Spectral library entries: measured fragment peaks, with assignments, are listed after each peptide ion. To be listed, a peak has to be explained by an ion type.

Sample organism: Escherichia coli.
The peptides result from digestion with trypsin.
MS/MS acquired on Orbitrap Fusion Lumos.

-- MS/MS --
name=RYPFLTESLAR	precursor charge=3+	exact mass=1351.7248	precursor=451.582
ProductMz	rel. int.	Annotation
175.119	23	y1
203.103	10	TE-28 internal
229.129	10	y2-17
231.097	9	TE internal
246.156	16	y2
320.172	35	b2
359.240	12	y3
445.578	11	parent-18^3+
446.272	66	y4
536.298	37	a4
557.304	10	y5-18
564.293	100	b4
575.314	45	y5
676.362	56	y6
760.414	9	b6-18
Match confidence: confident